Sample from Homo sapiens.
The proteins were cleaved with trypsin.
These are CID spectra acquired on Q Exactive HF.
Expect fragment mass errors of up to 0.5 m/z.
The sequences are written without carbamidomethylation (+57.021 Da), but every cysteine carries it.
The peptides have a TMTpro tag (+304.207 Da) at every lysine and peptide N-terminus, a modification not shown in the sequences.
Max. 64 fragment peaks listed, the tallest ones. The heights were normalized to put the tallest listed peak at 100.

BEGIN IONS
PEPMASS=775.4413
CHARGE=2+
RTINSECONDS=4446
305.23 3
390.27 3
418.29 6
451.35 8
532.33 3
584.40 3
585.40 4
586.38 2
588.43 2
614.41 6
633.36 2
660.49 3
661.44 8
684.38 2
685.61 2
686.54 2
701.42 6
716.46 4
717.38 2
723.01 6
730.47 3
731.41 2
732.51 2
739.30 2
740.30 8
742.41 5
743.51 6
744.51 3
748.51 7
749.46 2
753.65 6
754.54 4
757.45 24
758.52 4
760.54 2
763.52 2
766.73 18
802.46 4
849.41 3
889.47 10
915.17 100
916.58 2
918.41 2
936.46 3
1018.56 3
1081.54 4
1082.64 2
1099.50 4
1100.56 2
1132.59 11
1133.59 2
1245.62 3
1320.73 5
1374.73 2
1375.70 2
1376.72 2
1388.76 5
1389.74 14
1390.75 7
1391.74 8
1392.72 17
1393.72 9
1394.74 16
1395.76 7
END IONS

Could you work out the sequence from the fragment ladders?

Neutral precursor mass: 1548.868 Da, from m/z 775.4413 at charge 2+.

Stepping through the y ions from the C-terminus, beginning from water plus a proton (19.018):
y1 451.35: +432.33 = K(+304.21)
y2 614.41: +163.06 = Y
y3 701.42: +87.01 = S
y4 802.46: +101.04 = T
y5 889.47: +87.01 = S
y6 1018.56: +129.09 = E
y7 1132.59: +114.03 = N
Subtracting the last y ion from MH+: 417.29 = L/I with the terminal +304.21

From the N-terminus, the b series, with one proton (1.007) as its origin:
b1 418.29: +417.28 = L/I with the terminal +304.21
b2 532.33: +114.04 = N
b3 661.44: +129.11 = E
b4 748.51: +87.07 = S
b5 849.41: +100.90 = T
b6 936.46: +87.05 = S
b7 1099.50: +163.04 = Y
From: last b ion; to: whole peptide (MH+ - H2O); difference: 432.36 = K(+304.21)

Record: peptide LNESTSYK, matched; mass 1548.864 Da, calculated. The ladders do not distinguish L from I.

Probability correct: 99%
Ion assignments: 390.27 [a1+], 418.29 [b1+], 451.35 [y1+], 532.33 [b2+], 614.41 [y2+], 661.44 [b3+], 684.38 [y3-NH3+], 701.42 [y3+], 730.47 [b4-H2O+], 748.51 [b4+], 749.46 [b4+ 13C], 766.73 [p-H2O++], 802.46 [y4+], 849.41 [b5+], 889.47 [y5+], 936.46 [b6+], 1018.56 [y6+], 1081.54 [b7-H2O+], 1099.50 [b7+], 1100.56 [b7+ 13C], 1132.59 [y7+], 1133.59 [y7+ 13C]